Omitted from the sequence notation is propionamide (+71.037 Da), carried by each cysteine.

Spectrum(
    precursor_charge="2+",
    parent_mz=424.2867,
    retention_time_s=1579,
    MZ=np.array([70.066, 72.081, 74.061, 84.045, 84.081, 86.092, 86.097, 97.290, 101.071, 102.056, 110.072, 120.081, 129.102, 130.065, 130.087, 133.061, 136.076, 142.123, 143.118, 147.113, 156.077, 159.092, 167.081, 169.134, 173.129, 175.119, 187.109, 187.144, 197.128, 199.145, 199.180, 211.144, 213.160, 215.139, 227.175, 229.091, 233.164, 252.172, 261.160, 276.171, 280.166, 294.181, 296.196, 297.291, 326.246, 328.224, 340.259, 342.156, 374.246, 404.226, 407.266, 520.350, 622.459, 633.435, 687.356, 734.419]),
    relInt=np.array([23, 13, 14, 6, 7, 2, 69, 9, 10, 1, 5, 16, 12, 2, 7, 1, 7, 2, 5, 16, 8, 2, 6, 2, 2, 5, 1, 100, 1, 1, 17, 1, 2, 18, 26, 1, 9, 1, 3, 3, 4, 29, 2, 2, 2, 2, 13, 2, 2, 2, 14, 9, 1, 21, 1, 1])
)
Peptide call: TLLIIFK (high, 95%)
Modifications: none | Elemental formula: C43H74N8O9 | Theoretical neutral mass: 846.5579 Da | Intensity explained: 75% | Observed mass: 846.559 Da | Residues the ladder does not order: T1-L2
Annotated peaks: a2+ 187.144, immonium L/I 86.097, y2+ 294.181, internal-LL 227.175, y5+ 633.435, b2+ 215.139, internal-LL-CO 199.180, y1+ 147.113, immonium F 120.081, a1+ 74.061, y3+ 407.266, internal-LLI 340.259, y1-H2O+ 129.102, y4+ 520.350, internal-IF-CO 233.164, immonium K-NH3 84.081, y1-NH3+ 130.087, internal-IF 261.160, y2-H2O+ 276.171, internal-IIF 374.246, b3+ 328.224, b2-H2O+ 197.128

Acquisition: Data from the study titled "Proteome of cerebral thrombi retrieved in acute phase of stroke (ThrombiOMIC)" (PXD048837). Taxon: Homo sapiens. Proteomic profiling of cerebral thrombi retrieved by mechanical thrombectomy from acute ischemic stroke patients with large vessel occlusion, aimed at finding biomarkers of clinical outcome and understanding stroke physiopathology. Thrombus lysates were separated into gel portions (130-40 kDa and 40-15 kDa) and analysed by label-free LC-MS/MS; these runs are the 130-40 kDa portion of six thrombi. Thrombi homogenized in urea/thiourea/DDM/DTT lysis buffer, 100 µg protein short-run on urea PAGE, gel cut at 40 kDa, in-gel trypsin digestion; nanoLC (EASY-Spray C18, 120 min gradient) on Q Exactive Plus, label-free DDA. The proteins had been digested by trypsin. The technique used to fragment the peptides was HCD.